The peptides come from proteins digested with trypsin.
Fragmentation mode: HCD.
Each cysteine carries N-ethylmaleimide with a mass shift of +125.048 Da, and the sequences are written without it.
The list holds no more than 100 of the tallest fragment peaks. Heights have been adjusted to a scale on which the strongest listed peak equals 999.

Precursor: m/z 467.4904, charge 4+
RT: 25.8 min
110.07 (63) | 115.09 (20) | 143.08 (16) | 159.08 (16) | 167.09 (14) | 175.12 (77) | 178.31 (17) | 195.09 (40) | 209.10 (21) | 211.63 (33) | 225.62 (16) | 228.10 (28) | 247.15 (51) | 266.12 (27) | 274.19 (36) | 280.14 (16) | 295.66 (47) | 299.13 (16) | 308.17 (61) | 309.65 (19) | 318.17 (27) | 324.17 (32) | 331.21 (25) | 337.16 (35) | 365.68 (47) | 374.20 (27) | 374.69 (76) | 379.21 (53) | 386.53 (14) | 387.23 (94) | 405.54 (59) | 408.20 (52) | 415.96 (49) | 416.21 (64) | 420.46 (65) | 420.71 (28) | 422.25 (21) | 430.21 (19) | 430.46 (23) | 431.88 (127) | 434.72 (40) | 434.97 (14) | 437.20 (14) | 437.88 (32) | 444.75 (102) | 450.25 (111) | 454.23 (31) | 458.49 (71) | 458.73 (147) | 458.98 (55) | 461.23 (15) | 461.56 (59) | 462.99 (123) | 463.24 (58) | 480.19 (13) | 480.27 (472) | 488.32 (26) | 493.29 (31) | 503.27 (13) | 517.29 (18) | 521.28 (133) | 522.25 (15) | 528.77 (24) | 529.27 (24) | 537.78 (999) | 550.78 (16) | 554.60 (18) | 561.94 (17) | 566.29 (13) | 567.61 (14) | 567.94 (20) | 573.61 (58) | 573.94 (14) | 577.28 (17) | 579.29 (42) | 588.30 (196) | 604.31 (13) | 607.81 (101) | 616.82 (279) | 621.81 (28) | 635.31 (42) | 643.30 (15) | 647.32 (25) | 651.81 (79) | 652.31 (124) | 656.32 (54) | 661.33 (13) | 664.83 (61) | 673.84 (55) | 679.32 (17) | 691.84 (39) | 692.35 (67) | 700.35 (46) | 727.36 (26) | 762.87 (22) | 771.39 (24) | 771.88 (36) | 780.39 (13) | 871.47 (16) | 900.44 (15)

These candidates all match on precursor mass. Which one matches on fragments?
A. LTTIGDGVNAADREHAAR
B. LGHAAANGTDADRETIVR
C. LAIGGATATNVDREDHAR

B, LGHAAANGTDADRETIVR. Matching the b and y ions to the spectrum gives 4 for A, 18 for B and 1 for C.

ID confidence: near certain, 99%
Matched peaks: {"immonium H": 110.07, "int AA-CO": 115.09, "int AA": 143.08, "int GT": 159.08, "int GH-CO": 167.09, "y1": 175.12, "int GH": 195.09, "int HA": 209.10, "b5^2": 225.62, "int GHA": 266.12, "y2": 274.19, "int HAA": 280.14, "b3": 308.17, "b7-NH3^2": 309.65, "b7^2": 318.17, "int GHAA": 337.16, "b4": 379.21, "y6^2": 387.23, "a5": 422.25, "y7^2": 444.75, "b5": 450.25, "precursor-H2O^4": 462.99, "precursor-NH3^4": 463.24, "y8^2": 480.27, "y4": 488.32, "a6": 493.29, "b6-H2O": 503.27, "b6": 521.28, "y9-H2O^2": 528.77, "y9-NH3^2": 529.27, "y9^2": 537.78, "y10^2": 588.30, "y11-H2O^2": 607.81, "y11^2": 616.82, "y12-H2O^2": 664.83, "y12^2": 673.84, "b8": 692.35, "y13-H2O^2": 700.35, "y15-H2O^2": 771.39, "y15-NH3^2": 771.88, "y15^2": 780.39, "y7-NH3": 871.47}